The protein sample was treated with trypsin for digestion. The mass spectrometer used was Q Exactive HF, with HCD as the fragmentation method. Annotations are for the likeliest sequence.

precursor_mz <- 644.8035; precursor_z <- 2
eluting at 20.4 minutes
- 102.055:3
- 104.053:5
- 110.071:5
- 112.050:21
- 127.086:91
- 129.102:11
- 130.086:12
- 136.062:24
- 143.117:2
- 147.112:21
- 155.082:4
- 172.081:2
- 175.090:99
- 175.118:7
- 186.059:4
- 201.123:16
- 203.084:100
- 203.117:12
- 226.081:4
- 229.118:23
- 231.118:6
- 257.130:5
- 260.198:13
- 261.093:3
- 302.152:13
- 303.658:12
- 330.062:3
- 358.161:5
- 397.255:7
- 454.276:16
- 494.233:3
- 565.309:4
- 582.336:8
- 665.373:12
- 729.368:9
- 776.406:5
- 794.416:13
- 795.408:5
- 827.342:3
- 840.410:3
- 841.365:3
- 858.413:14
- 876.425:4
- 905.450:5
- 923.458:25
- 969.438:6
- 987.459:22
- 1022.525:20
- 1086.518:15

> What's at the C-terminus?
Lysine (K)

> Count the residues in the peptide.
Residue count: 11.

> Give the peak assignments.
147.112	y1
260.198	y2
397.255	y3
454.276	y4
582.336	y5
729.368	y6
858.413	y7
987.459	y8
494.233	y8++
1086.518	y9
203.084	b2
302.152	b3
129.102	y1-H2O
130.086	y1-NH3
565.309	y5-NH3
665.373	y6-CH4SO
794.416	y7-CH4SO
840.410	y7-H2O
923.458	y8-CH4SO
969.438	y8-H2O
1022.525	y9-CH4SO
175.090	a2
201.123	internal VE-CO
229.118	internal VE
358.161	internal VEE
102.055	imm E
104.053	imm M
110.071	imm H

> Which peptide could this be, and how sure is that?
* AMVEEM(ox)QGHLK, 99%

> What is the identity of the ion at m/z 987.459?
The signal at m/z 987.459 corresponds to y8, namely the last 8 residues (EEMQGHLK), charge 1+.

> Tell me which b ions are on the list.
b2 and b3.

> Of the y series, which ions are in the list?
y1, y2, y3, y4, y5, y6, y7, y8 and y9.

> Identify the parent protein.
Transducin beta-like protein 2 (TBL2, Q9Y4P3, Homo sapiens), residues 407 to 417.